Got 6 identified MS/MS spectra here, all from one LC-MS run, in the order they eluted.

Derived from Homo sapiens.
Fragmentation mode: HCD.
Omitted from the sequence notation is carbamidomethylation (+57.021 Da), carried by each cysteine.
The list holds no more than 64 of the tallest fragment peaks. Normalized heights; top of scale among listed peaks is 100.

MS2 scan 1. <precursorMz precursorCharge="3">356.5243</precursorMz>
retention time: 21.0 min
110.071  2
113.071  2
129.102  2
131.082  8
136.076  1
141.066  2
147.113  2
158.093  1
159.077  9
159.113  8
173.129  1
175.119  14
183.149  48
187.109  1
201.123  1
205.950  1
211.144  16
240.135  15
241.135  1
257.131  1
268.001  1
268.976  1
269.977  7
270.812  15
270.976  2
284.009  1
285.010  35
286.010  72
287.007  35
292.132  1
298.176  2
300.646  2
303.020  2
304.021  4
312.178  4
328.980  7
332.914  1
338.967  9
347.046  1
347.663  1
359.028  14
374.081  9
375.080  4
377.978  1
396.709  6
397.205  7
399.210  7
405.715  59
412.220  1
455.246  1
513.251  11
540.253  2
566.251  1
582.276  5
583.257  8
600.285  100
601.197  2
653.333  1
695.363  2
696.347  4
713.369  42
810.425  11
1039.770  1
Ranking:
#1 ASVPLSNSHR - firm
Modified residues: none
Elemental formula: C44H74N16O15
Mass error: -0.8 ppm
Neutral mass: 1066.551 Da
Ions assigned:
110.071  2 = immonium H
113.071  2 = unassigned
129.102  2 = unassigned
131.082  8 = a2
136.076  1 = unassigned
141.066  2 = b2-18
147.113  2 = unassigned
158.093  1 = y1-17
159.077  9 = b2
159.113  8 = int(SV-28)
173.129  1 = int(LS-28)
175.119  14 = y1
183.149  48 = int(PL-28)
187.109  1 = int(SV)
201.123  1 = int(LS)
205.950  1 = unassigned
211.144  16 = int(PL)
240.135  15 = b3-18
241.135  1 = b3-18 M+1
257.131  1 = y4(2+)
268.001  1 = unassigned
268.976  1 = unassigned
269.977  7 = unassigned
270.812  15 = y7(3+)
270.976  2 = unassigned
284.009  1 = unassigned
285.010  35 = unassigned
286.010  72 = unassigned
287.007  35 = unassigned
292.132  1 = y5-17(2+)
298.176  2 = int(PLS)
300.646  2 = y5(2+)
303.020  2 = unassigned
304.021  4 = unassigned
312.178  4 = y2
328.980  7 = unassigned
332.914  1 = unassigned
338.967  9 = unassigned
347.046  1 = unassigned
347.663  1 = unassigned
359.028  14 = unassigned
374.081  9 = unassigned
375.080  4 = unassigned
377.978  1 = unassigned
396.709  6 = y7-18(2+)
397.205  7 = y7-17(2+)
399.210  7 = y3
405.715  59 = y7(2+)
412.220  1 = int(PLSN)
455.246  1 = y8(2+)
513.251  11 = y4
540.253  2 = unassigned
566.251  1 = unassigned
582.276  5 = y5-18
583.257  8 = y5-17
600.285  100 = y5
601.197  2 = unassigned
653.333  1 = unassigned
695.363  2 = y6-18
696.347  4 = y6-17
713.369  42 = y6
810.425  11 = y7
1039.770  1 = unassigned

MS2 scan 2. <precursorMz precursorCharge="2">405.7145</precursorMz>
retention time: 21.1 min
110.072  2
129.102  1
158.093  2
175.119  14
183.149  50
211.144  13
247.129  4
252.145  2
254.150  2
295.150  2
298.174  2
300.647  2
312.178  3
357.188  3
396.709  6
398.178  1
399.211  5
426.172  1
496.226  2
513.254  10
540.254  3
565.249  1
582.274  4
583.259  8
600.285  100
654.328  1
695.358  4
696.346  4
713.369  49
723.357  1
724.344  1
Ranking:
#1 PLSNSHR - firm
Modified residues: none
Elemental formula: C33H55N13O11
Mass error: +0.1 ppm
Neutral mass: 809.414 Da
Ions assigned:
110.072  2 = immonium H
129.102  1 = unassigned
158.093  2 = y1-17
175.119  14 = y1
183.149  50 = a2
211.144  13 = b2
247.129  4 = unassigned
252.145  2 = unassigned
254.150  2 = unassigned
295.150  2 = y2-17
298.174  2 = b3
300.647  2 = y5(2+)
312.178  3 = y2
357.188  3 = y6(2+)
396.709  6 = precursor-18(2+)
398.178  1 = unassigned
399.211  5 = y3
426.172  1 = int(SNSH)
496.226  2 = y4-17
513.254  10 = y4
540.254  3 = unassigned
565.249  1 = unassigned
582.274  4 = y5-18
583.259  8 = y5-17
600.285  100 = y5
654.328  1 = unassigned
695.358  4 = y6-18
696.346  4 = y6-17
713.369  49 = y6
723.357  1 = unassigned
724.344  1 = unassigned

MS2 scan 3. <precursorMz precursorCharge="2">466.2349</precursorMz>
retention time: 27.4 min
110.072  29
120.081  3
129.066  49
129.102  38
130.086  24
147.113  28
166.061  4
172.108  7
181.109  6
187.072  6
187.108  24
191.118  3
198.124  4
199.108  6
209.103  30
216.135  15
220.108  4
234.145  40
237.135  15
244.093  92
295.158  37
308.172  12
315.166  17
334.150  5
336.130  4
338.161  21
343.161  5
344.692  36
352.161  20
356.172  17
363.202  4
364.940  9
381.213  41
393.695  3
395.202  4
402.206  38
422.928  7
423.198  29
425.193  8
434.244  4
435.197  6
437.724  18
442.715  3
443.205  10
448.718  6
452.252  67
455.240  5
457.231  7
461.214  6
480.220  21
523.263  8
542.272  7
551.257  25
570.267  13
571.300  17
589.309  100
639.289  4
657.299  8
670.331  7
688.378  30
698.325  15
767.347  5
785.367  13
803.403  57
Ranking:
#1 GADVHAFSK - firm
Modified residues: none
Elemental formula: C41H62N12O13
Mass error: -0.7 ppm
Neutral mass: 930.455 Da
Ions assigned:
110.072  29 = immonium H
120.081  3 = immonium F
129.066  49 = b2
129.102  38 = y1-18
130.086  24 = y1-17
147.113  28 = y1
166.061  4 = unassigned
172.108  7 = unassigned
181.109  6 = int(HA-28)
187.072  6 = int(AD)
187.108  24 = unassigned
191.118  3 = unassigned
198.124  4 = unassigned
199.108  6 = unassigned
209.103  30 = int(HA)
216.135  15 = y2-18
220.108  4 = unassigned
234.145  40 = y2
237.135  15 = int(VH)
244.093  92 = b3
295.158  37 = y5(2+)
308.172  12 = int(VHA)
315.166  17 = a4
334.150  5 = unassigned
336.130  4 = unassigned
338.161  21 = unassigned
343.161  5 = b4
344.692  36 = y6(2+)
352.161  20 = int(DVH)
356.172  17 = int(HAF)
363.202  4 = y3-18
364.940  9 = unassigned
381.213  41 = y3
393.695  3 = y7-17(2+)
395.202  4 = unassigned
402.206  38 = y7(2+)
422.928  7 = unassigned
423.198  29 = int(ADVH)
425.193  8 = unassigned
434.244  4 = y4-18
435.197  6 = unassigned
437.724  18 = y8(2+)
442.715  3 = unassigned
443.205  10 = int(HAFS)
448.718  6 = unassigned
452.252  67 = y4
455.240  5 = int(VHAF)
457.231  7 = precursor-18(2+)
461.214  6 = unassigned
480.220  21 = b5
523.263  8 = a6
542.272  7 = unassigned
551.257  25 = b6
570.267  13 = unassigned
571.300  17 = y5-18
589.309  100 = y5
639.289  4 = unassigned
657.299  8 = unassigned
670.331  7 = a7
688.378  30 = y6
698.325  15 = b7
767.347  5 = b8-18
785.367  13 = unassigned
803.403  57 = y7

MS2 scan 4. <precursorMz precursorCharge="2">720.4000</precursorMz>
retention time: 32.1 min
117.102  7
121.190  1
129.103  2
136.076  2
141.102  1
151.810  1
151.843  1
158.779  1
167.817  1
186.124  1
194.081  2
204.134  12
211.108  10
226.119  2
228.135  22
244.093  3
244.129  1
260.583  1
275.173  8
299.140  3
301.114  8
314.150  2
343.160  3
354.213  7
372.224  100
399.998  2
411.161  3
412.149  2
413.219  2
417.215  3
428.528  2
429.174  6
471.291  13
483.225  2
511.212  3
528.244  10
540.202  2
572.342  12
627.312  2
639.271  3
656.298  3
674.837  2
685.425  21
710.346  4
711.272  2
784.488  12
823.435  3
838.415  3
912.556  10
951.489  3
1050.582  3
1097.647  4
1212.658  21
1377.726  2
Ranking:
#1 VQDGQQVLTVPAGK - firm
Modified residues: none
Elemental formula: C62H106N18O21
Mass error: +5.2 ppm
Neutral mass: 1438.785 Da
Ions assigned:
117.102  7 = unassigned
121.190  1 = unassigned
129.103  2 = y1-18
136.076  2 = unassigned
141.102  1 = unassigned
151.810  1 = unassigned
151.843  1 = unassigned
158.779  1 = unassigned
167.817  1 = unassigned
186.124  1 = y2-18
194.081  2 = unassigned
204.134  12 = y2
211.108  10 = b2-17
226.119  2 = int(PAG)
228.135  22 = b2
244.093  3 = int(QD)
244.129  1 = unassigned
260.583  1 = unassigned
275.173  8 = y3
299.140  3 = unassigned
301.114  8 = int(QDG)
314.150  2 = unassigned
343.160  3 = b3
354.213  7 = y4-18
372.224  100 = y4
399.998  2 = unassigned
411.161  3 = unassigned
412.149  2 = unassigned
413.219  2 = unassigned
417.215  3 = unassigned
428.528  2 = unassigned
429.174  6 = int(QDGQ)
471.291  13 = y5
483.225  2 = unassigned
511.212  3 = b5-17
528.244  10 = b5
540.202  2 = unassigned
572.342  12 = y6
627.312  2 = unassigned
639.271  3 = b6-17
656.298  3 = b6
674.837  2 = unassigned
685.425  21 = y7
710.346  4 = unassigned
711.272  2 = unassigned
784.488  12 = y8
823.435  3 = unassigned
838.415  3 = unassigned
912.556  10 = y9
951.489  3 = b9-18
1050.582  3 = unassigned
1097.647  4 = y11
1212.658  21 = y12
1377.726  2 = unassigned

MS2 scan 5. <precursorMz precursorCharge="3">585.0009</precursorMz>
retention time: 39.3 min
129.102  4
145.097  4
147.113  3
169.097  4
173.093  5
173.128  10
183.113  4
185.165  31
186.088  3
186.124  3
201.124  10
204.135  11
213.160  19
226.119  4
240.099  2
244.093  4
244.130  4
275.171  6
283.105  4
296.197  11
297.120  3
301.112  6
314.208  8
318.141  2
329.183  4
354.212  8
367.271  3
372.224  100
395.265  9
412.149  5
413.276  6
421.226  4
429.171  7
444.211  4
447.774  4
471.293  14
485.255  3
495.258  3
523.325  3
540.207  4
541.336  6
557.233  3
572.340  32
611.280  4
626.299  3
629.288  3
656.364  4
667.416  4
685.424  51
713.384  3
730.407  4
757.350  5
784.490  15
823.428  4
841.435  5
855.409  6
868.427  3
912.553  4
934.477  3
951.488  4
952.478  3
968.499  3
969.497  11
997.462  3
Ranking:
#1 IVTVQDGQQVLTVPAGK - firm
Modified residues: none
Elemental formula: C77H133N21O25
Mass error: +1.6 ppm
Neutral mass: 1751.981 Da
Ions assigned:
129.102  4 = y1-18
145.097  4 = unassigned
147.113  3 = y1
169.097  4 = int(PA)
173.093  5 = unassigned
173.128  10 = int(VT-28)
183.113  4 = int(VT-18)
185.165  31 = a2
186.088  3 = int(GQ)
186.124  3 = y2-18
201.124  10 = int(VT)
204.135  11 = y2
213.160  19 = b2
226.119  4 = int(PAG)
240.099  2 = unassigned
244.093  4 = int(QD)
244.130  4 = unassigned
275.171  6 = y3
283.105  4 = unassigned
296.197  11 = b3-18
297.120  3 = unassigned
301.112  6 = int(QDG)
314.208  8 = b3
318.141  2 = unassigned
329.183  4 = int(TVQ)
354.212  8 = y4-18
367.271  3 = unassigned
372.224  100 = y4
395.265  9 = b4-18
412.149  5 = unassigned
413.276  6 = b4
421.226  4 = unassigned
429.171  7 = int(QDGQ)
444.211  4 = int(TVQD)
447.774  4 = y9-18(2+)
471.293  14 = y5
485.255  3 = unassigned
495.258  3 = unassigned
523.325  3 = b5-18
540.207  4 = unassigned
541.336  6 = b5
557.233  3 = unassigned
572.340  32 = y6
611.280  4 = unassigned
626.299  3 = unassigned
629.288  3 = unassigned
656.364  4 = b6
667.416  4 = y7-18
685.424  51 = y7
713.384  3 = b7
730.407  4 = unassigned
757.350  5 = unassigned
784.490  15 = y8
823.428  4 = b8-18
841.435  5 = b8
855.409  6 = unassigned
868.427  3 = unassigned
912.553  4 = y9
934.477  3 = unassigned
951.488  4 = b9-18
952.478  3 = b9-17
968.499  3 = unassigned
969.497  11 = b9
997.462  3 = unassigned

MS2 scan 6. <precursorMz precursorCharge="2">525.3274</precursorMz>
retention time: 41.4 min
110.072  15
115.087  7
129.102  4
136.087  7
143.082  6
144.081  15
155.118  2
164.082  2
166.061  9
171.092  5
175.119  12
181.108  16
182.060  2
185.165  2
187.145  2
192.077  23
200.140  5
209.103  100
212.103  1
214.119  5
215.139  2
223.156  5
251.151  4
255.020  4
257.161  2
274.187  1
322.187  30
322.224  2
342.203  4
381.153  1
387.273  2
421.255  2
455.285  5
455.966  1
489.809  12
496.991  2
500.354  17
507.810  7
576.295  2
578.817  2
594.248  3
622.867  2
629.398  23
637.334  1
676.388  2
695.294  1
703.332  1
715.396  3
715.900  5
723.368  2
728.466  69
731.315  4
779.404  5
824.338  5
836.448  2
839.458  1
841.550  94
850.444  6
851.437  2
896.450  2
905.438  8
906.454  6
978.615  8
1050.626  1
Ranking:
#1 AHIVELLVR - firm
Modified residues: none
Elemental formula: C48H84N14O12
Mass error: +0.9 ppm
Neutral mass: 1048.640 Da
Ions assigned:
110.072  15 = immonium H
115.087  7 = unassigned
129.102  4 = unassigned
136.087  7 = unassigned
143.082  6 = unassigned
144.081  15 = unassigned
155.118  2 = unassigned
164.082  2 = unassigned
166.061  9 = unassigned
171.092  5 = unassigned
175.119  12 = y1
181.108  16 = a2
182.060  2 = unassigned
185.165  2 = unassigned
187.145  2 = unassigned
192.077  23 = unassigned
200.140  5 = unassigned
209.103  100 = b2
212.103  1 = unassigned
214.119  5 = unassigned
215.139  2 = unassigned
223.156  5 = int(HI-28)
251.151  4 = int(HI)
255.020  4 = unassigned
257.161  2 = y2-17
274.187  1 = y2
322.187  30 = b3
322.224  2 = unassigned
342.203  4 = int(IVE)
381.153  1 = unassigned
387.273  2 = y3
421.255  2 = b4
455.285  5 = int(IVEL)
455.966  1 = unassigned
489.809  12 = y8(2+)
496.991  2 = unassigned
500.354  17 = y4
507.810  7 = unassigned
576.295  2 = unassigned
578.817  2 = unassigned
594.248  3 = unassigned
622.867  2 = unassigned
629.398  23 = y5
637.334  1 = unassigned
676.388  2 = unassigned
695.294  1 = unassigned
703.332  1 = unassigned
715.396  3 = unassigned
715.900  5 = unassigned
723.368  2 = unassigned
728.466  69 = y6
731.315  4 = unassigned
779.404  5 = unassigned
824.338  5 = unassigned
836.448  2 = unassigned
839.458  1 = unassigned
841.550  94 = y7
850.444  6 = unassigned
851.437  2 = unassigned
896.450  2 = unassigned
905.438  8 = unassigned
906.454  6 = unassigned
978.615  8 = y8
1050.626  1 = unassigned